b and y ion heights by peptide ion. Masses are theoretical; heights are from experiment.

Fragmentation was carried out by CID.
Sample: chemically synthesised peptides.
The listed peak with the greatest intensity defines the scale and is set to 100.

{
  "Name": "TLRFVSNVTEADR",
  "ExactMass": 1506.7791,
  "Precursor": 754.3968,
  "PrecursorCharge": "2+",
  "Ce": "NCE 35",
  "mz": [215.139,290.146,361.183,371.240,402.696,409.730,446.212,459.264,490.226,495.746,518.309,569.280,574.309,591.273,609.828,617.377,647.331,667.341,690.342,704.409,804.385,818.452,891.417,917.520,990.485,1018.568,1137.553,1147.611,1218.648,1293.655,1333.675],
  "rel": [0.6,2.4,21.9,14.7,1.1,2.0,1.2,2.2,9.6,1.9,4.5,3.7,4.6,16.0,5.2,16.0,19.8,3.2,45.3,12.5,17.0,10.8,38.5,20.8,30.0,8.0,54.5,46.7,11.0,2.4,100.0],
  "ann": ["b2","y2","y3","b3","y7^2+","b7^2+","y8^2+","b8^2+","y4","y9^2+","b4","y10^2+","b10^2+","y5","b11^2+","b5","y11^2+","b12^2+","y6","b6","y7","b7","y8","b8","y9","b9","y10","b10","b11","y11","b12"]
}

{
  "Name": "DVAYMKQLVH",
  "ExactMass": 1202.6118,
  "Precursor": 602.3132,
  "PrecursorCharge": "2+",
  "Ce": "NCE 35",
  "mz": [215.103,255.145,286.140,312.695,368.229,378.215,418.702,449.203,459.747,475.244,495.265,496.288,524.778,544.800,580.244,624.383,708.339,755.423,836.397,918.487,949.481,989.524,1048.550,1088.592],
  "rel": [21.6,12.6,29.7,1.9,6.8,6.2,1.1,18.2,50.1,2.1,93.4,61.4,3.6,38.7,27.5,48.5,5.9,70.1,13.4,42.1,24.5,36.8,100.0,0.2],
  "ann": ["b2","y2","b3","y5^2+","y3","y6^2+","b7^2+","b4","y7^2+","b8^2+","y8^2+","y4","b9^2+","y9^2+","b5","y5","b6","y6","b7","y7","b8","y8","b9","y9"]
}

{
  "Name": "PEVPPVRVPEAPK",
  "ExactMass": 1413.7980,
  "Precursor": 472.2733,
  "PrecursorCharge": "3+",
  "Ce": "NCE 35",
  "mz": [147.113,227.103,244.166,271.153,315.203,320.687,326.171,388.227,398.737,423.224,437.761,444.245,448.272,486.287,496.798,520.277,541.298,545.324,550.809,586.327,594.859,619.345,634.854,640.366,659.380,775.446,796.468,874.515,895.536,992.589,1089.641,1100.610,1171.647],
  "rel": [0.9,33.4,5.2,0.3,8.8,0.2,19.8,2.7,0.6,2.8,2.5,2.2,0.4,0.2,4.7,0.3,2.4,82.3,10.2,8.2,100.0,0.5,1.1,0.9,37.7,5.7,0.2,2.4,0.2,1.8,0.3,0.1,0.1],
  "ann": ["y1","b2","y2","y5^2+","y3","y6^2+","b3","b7^2+","y7^2+","b4","b8^2+","y4","y8^2+","b9^2+","y9^2+","b5","y5","y10^2+","b10^2+","b11^2+","y11^2+","b6","b12^2+","y6","y12^2+","b7","y7","b8","y8","y9","y10","b10","b11"]
}

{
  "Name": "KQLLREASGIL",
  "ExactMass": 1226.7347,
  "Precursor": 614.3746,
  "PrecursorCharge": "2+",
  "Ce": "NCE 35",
  "mz": [245.186,257.161,302.207,320.219,370.245,373.214,384.740,389.239,420.259,460.277,463.775,483.329,486.298,492.285,548.827,550.327,589.319,639.430,745.420,768.473,839.510,858.504,926.542,971.588,983.563,1096.647,1099.647],
  "rel": [0.7,1.6,0.3,0.2,1.0,0.2,0.2,0.6,1.6,0.7,4.3,6.8,0.2,12.4,100.0,4.6,0.4,1.8,4.1,2.8,6.4,6.7,1.4,13.2,3.7,2.2,18.4],
  "ann": ["y2","b2","y3","b5^2+","b3","y7^2+","b6^2+","y4","b7^2+","y5","b8^2+","b4","y9^2+","b9^2+","b10^2+","y10^2+","y6","b5","y7","b6","b7","y8","b8","y9","b9","b10","y10"]
}

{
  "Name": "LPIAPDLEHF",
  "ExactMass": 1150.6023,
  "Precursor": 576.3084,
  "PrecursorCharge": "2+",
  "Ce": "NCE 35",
  "mz": [166.086,211.144,303.145,324.228,330.653,379.179,395.265,414.698,432.188,471.240,492.318,493.769,519.766,545.272,607.345,660.299,720.429,757.352,828.389,849.472,941.473,986.531,1038.526],
  "rel": [0.8,17.8,6.5,9.7,0.1,16.4,25.7,1.5,1.3,2.7,1.5,35.1,100.0,9.5,5.3,2.4,1.0,92.2,52.1,7.8,33.0,4.2,3.0],
  "ann": ["y1","b2","y2","b3","y5^2+","y6^2+","b4","y7^2+","y3","y8^2+","b5","b9^2+","y9^2+","y4","b6","y5","b7","y6","y7","b8","y8","b9","y9"]
}